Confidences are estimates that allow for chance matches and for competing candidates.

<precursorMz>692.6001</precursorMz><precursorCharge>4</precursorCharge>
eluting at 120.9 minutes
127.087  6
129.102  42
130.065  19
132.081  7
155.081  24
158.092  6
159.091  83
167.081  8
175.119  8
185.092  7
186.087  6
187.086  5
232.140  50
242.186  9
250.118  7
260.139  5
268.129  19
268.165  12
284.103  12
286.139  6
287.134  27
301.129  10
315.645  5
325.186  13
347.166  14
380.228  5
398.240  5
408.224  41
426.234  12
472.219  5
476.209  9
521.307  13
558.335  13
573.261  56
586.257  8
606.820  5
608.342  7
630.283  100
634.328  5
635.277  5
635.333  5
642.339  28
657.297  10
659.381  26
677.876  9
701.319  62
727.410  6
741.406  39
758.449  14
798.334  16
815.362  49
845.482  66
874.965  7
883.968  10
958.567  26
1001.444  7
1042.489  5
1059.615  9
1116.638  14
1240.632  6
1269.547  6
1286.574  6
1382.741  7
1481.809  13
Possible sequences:
1. IKN(deam)GKIENWQAVVPSTWNAGPEDGR (75%)
2. IKNGKIEN(deam)WQAVVPSTWNAGPEDGR (15%)
Protein match: Quinone-reactive Ni/Fe-hydrogenase large chain (NAMH_0575, B9L8N3) | Residues: 494-518 | Measured neutral mass: 2766.371 Da
Peak assignments (best match): 630.283 y(6), 159.091 immonium W, 701.319 y(7), 573.261 y(5), 232.140 y(2), 815.362 y(8), 741.406 b(13)++, 642.339 b(11)++, 287.134 y(5)++, 155.081 internal-GP, 268.129 internal-PST-H2O, 798.334 y(8)-NH3, 347.166 y(3), 1481.809 b(13), 657.297 internal-PSTWNA, 301.129 internal-NW, 883.968 b(16)++, 242.186 b(2), 476.209 y(4), 175.119 y(1), 167.081 internal-PS-H2O, 586.257 y(11)-H2O++, 874.965 b(16)-H2O++, 1382.741 b(12), 1001.444 y(9), 185.092 internal-PS, 1269.547 y(12)-NH3, 127.087 internal-GP-CO, 1286.574 y(12), 286.139 internal-PST, 158.092 y(1)-NH3, 186.087 internal-NA, 606.820 b(10)++, 635.277 y(12)-NH3++, 472.219 internal-PSTW, 398.240 internal-QAVV, 315.645 y(6)++

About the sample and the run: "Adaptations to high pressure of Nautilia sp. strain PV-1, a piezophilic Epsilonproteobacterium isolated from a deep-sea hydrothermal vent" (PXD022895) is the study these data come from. Organism(s): Nautilia sp. PV-1. Conditions of this sample: strain: PV-1; material: cells; genome: NZ_CP026530. The proteins had been digested by trypsin. Acquisition instrument: Q Exactive HF.